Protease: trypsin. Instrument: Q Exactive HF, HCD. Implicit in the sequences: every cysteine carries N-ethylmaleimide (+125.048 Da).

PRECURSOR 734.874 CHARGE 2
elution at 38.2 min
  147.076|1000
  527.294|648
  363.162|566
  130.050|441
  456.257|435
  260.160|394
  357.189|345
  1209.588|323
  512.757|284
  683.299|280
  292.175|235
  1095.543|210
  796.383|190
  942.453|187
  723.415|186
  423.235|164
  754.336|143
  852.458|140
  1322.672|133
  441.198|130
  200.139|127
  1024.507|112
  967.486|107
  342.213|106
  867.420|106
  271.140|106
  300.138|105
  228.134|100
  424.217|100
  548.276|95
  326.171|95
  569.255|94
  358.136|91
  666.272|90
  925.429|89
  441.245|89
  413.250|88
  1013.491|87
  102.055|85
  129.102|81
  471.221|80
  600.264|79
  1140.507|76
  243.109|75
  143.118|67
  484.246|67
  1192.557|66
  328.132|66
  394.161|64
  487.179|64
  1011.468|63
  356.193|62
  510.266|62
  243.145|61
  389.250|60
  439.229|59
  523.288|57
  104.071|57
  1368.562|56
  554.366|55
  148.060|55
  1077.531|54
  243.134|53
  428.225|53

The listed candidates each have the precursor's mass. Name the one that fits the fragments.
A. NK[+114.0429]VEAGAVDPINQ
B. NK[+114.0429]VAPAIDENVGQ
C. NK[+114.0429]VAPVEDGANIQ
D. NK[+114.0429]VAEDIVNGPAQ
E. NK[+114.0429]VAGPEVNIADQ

C, namely NK[+114.0429]VAPVEDGANIQ. How many b and y ions match? 7 for A, 7 for B, 17 for C, 7 for D and 7 for E.

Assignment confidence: 0.99
Peak labels: imm E (102.055), y1-NH3 (130.050), y1 (147.076), internal-NI-CO (200.139), internal-NI (228.134), internal-GAN (243.109), y2-NH3 (243.134), y2 (260.160), internal-PVE (326.171), internal-K[+114.0429]V (342.213), y3-H2O (356.193), b2 (357.189), internal-DGAN (358.136), internal-K[+114.0429]VA (413.250), b3-NH3 (439.229), internal-PVED (441.198), b3 (456.257), b8++ (484.246), b4-NH3 (510.266), b9++ (512.757), b4 (527.294), b10++ (548.276), internal-PVEDGA (569.255), y6-NH3 (600.264), b6 (723.415), b7 (852.458), y9-NH3 (925.429), y9 (942.453), b8 (967.486), y10 (1013.491), b9 (1024.507), b10-H2O (1077.531), b10 (1095.543), b11-NH3 (1192.557), b11 (1209.588), b12 (1322.672)